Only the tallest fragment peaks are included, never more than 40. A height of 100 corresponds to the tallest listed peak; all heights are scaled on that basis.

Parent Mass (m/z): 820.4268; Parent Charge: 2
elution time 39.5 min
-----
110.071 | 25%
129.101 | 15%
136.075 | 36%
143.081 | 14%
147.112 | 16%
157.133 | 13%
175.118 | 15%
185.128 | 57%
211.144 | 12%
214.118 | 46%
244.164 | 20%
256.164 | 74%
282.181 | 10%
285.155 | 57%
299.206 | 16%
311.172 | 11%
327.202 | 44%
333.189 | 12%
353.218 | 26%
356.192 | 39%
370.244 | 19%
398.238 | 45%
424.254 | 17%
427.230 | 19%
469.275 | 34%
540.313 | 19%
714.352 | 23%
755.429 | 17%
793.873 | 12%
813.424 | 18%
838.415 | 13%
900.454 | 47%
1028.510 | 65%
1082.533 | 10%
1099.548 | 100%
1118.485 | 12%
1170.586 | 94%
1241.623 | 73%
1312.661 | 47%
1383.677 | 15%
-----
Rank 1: LAAAAAAAQSVYAFSAR with an M+1 precursor
Conf.: 90%
Molecular formula: C73H115N21O22; Theoretical neutral mass: 1637.8526 Da; Source protein: Glutathione peroxidase 1 (GPX1, P07203); Residues: 6-22; Taxon: Homo sapiens; Neutral mass: 1638.839 Da (M+1 peak)
What each peak is: y1 +R (175.118) | y3 +SA (333.189) | y6 +YAF (714.352) | y7 +V (813.424) | y8 +S (900.454) | y9 +Q (1028.510) | y10 +A (1099.548) | y11 +A (1170.586) | y12 +A (1241.623) | y13 +A (1312.661) | b2 +LA (185.128) | b3 +A (256.164) | b4 +A (327.202) | b5 +A (398.238) | b6 +A (469.275) | b7 +A (540.313) | a2 (157.133) | a4 (299.206) | a5 (370.244) | internal AA (143.081) | internal AAA (214.118) | internal AAAA (285.155) | Y immonium (136.075)

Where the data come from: The material is from Homo sapiens. For digestion, trypsin was used. Fragment ions were generated by HCD.